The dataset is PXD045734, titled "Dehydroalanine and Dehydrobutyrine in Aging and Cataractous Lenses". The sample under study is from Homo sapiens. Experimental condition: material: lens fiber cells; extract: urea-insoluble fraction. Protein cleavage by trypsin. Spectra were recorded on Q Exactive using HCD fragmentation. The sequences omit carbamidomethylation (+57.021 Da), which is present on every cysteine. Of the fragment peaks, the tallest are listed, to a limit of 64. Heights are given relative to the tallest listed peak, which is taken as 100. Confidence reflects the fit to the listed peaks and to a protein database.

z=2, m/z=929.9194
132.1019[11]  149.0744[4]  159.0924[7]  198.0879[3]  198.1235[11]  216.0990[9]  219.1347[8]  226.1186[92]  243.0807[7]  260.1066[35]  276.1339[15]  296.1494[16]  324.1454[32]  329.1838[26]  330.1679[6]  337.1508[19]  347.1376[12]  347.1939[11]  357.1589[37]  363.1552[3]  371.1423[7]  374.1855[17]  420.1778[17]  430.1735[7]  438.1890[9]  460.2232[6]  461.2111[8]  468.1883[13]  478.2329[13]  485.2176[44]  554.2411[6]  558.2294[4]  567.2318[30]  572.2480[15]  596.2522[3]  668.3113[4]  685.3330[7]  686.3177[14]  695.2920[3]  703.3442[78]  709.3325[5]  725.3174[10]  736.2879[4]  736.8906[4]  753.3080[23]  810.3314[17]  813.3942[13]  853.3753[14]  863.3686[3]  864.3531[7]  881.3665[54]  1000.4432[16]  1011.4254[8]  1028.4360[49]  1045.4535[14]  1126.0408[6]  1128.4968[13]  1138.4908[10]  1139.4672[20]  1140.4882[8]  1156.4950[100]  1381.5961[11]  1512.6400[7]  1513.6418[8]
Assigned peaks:
mz,ion
132.10,y1 +L
219.13,y2 +S
347.19,y3 +Q
478.23,y4 +M
703.34,y6 +PQ
324.15,b2 +HW
438.19,b3 +N
567.23,b4 +E
753.31,b5 +W
810.33,b6 +G
881.37,b7 +A
1028.44,b8 +F
1156.50,b9 +Q
1381.60,b11 +PQ
1512.64,b12 +M
329.18,y3-18
330.17,y3-17
460.22,y4-18
461.21,y4-17
685.33,y6-18
686.32,y6-17
813.39,y7-18
420.18,b3-18
736.29,b5-17
1138.49,b9-18
1139.47,b9-17
296.15,a2
725.32,a5
853.38,a7
1000.44,a8
1128.50,a9
198.09,int QS-18
198.12,int QP-28
216.10,int QS
226.12,int QP
260.11,int QM
276.13,int FQ
347.14,int MQS
357.16,int PQM
430.17,int WNE
485.22,int QPQM
572.25,int PQMQS
159.09,immonium W
1513.64,b12 M+1
Peptide: HWNEWGAFQPQMQSL (very high)
PTMs: none
Elemental formula: C85H115N23O23S
Precursor mass error: -0.8 ppm
Matched intensity: 87%
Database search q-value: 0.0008
Precursor neutral mass: 1857.824 Da